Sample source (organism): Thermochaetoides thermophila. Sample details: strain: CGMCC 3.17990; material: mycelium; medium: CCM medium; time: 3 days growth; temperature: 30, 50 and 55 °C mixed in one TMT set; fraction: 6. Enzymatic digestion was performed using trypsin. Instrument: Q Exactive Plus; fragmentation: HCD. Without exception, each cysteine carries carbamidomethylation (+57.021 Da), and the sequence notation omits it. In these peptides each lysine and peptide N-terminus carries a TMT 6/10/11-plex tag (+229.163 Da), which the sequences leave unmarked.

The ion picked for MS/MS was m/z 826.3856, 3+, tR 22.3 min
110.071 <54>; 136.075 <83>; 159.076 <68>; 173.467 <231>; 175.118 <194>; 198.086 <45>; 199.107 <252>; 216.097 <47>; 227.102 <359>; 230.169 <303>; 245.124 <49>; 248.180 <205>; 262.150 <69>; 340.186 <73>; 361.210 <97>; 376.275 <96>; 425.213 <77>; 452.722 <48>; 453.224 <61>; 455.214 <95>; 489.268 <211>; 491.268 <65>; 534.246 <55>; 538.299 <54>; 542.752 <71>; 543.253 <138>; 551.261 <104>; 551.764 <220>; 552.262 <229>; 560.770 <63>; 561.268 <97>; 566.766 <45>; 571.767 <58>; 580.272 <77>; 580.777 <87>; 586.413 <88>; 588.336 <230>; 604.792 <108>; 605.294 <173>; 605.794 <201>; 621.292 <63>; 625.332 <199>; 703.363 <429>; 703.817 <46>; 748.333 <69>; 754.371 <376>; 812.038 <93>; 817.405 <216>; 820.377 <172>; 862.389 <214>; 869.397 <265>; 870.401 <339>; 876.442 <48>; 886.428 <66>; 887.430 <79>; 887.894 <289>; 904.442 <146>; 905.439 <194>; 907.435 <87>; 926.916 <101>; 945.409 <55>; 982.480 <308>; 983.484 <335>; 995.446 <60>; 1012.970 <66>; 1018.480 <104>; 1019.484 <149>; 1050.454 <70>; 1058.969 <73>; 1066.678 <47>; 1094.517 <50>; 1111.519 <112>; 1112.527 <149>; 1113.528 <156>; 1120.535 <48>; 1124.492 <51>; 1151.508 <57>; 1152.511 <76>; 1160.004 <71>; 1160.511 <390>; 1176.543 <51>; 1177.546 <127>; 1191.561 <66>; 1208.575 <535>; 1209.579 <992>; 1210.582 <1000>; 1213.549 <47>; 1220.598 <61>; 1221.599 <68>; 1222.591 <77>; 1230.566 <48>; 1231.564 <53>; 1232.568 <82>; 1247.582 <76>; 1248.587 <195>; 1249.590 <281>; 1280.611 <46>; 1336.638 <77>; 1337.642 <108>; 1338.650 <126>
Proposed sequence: MQVDNSNTGAPEIDESLYSR + a sodium ion in place of a proton (+21.982 Da) (site open) - 0.90
Source protein: peptidylprolyl isomerase (CTHT_0030680, G0S447) | Protein positions: 161-180
Peak assignments:
mz,ion
175.118,y1
262.150,y2
425.213,y3
538.299,y4
625.332,y5
754.371,y6
869.397,y7
982.480,y8
1230.566,y10
887.894,y16 2+
945.409,y17 2+
1058.969,y19 2+
361.210,b1
489.268,b2
588.336,b3
703.363,b4
817.405,b5
904.442,b6
1018.480,b7
1176.543,b9
1247.582,b10
245.124,y2-NH3
1050.454,y19-NH3 2+
886.428,b6-H2O
876.442,a6
820.377,precursor-H2O 3+
136.075,imm. Y
230.169,whole tag
983.484,y8 13C
1231.564,y10 13C